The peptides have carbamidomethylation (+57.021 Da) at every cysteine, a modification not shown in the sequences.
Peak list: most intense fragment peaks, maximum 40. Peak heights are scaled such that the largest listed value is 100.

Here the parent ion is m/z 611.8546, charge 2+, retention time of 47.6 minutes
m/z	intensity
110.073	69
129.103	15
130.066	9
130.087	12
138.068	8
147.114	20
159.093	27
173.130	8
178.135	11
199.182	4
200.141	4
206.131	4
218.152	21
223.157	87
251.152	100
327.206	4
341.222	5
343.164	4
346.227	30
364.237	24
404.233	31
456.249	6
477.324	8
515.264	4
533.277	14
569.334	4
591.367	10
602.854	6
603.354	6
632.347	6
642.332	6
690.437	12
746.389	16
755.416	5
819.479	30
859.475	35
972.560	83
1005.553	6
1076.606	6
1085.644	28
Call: HLILNVEWAK
Estimated probability: 99%
Elemental formula: C58H91N15O14
Theoretical neutral mass: 1221.6870 Da
Precursor neutral mass: 1221.695 Da
Order taken from the database: none
Peak identities: immonium H = 110.073 | y1-H2O+ = 129.103 | y1-NH3+ = 130.087 | y1+ = 147.114 | immonium W = 159.093 | y2-H2O+ = 200.141 | y2+ = 218.152 | a2+ = 223.157 | b2+ = 251.152 | int. LNV = 327.206 | int. ILN = 341.222 | int. NVE = 343.164 | b3-H2O+ = 346.227 | b3+ = 364.237 | y3+ = 404.233 | int. LNVE = 456.249 | b4+ = 477.324 | y4-H2O+ = 515.264 | y4+ = 533.277 | b5+ = 591.367 | precursor-H2O++ = 602.854 | precursor-H2O++ 13C = 603.354 | y5+ = 632.347 | b6+ = 690.437 | y6+ = 746.389 | b7+ = 819.479 | y7+ = 859.475 | y8+ = 972.560 | b8+ = 1005.553 | b9+ = 1076.606 | y9+ = 1085.644

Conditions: The biological material was derived from Homo sapiens. Ion dissociation was performed by HCD.